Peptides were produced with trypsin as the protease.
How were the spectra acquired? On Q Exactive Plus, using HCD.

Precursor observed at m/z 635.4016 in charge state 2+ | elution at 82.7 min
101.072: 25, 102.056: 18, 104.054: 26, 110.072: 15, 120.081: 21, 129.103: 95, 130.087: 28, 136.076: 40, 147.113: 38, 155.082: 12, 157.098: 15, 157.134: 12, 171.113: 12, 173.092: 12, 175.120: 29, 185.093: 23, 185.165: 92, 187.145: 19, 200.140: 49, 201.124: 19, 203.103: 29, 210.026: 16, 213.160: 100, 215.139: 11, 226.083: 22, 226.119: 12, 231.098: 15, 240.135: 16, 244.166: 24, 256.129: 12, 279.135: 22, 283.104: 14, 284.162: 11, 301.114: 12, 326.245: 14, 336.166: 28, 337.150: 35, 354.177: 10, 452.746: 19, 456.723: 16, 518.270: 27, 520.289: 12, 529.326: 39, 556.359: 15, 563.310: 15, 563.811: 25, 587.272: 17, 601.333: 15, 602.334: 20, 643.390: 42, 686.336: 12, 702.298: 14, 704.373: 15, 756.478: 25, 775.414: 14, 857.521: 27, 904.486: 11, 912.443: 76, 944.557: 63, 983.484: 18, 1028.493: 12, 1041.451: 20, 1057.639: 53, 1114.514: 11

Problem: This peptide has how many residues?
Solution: Peptide length = 12 residues.

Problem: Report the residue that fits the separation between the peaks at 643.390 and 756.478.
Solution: A gap of 113.088 fits leucine or isoleucine (L/I), residue mass 113.084.

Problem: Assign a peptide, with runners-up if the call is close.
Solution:
* LVLSTLSGRPVK, 0.99

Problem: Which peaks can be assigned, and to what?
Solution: 147.113 y1, 556.359 y5, 643.390 y6, 756.478 y7, 857.521 y8, 944.557 y9, 1057.639 y10, 529.326 y10^2+, 213.160 b2, 326.245 b3, 129.103 y1-H2O, 130.087 y1-NH3, 185.165 a2

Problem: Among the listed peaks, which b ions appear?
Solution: b2 and b3.

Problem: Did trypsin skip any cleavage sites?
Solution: No.

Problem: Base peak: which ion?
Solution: The ion observed at m/z 213.160 is b2. It represents the first 2 residues (LV), charge 1+.

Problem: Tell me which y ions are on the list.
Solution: y1, y5, y6, y7, y8, y9 and y10.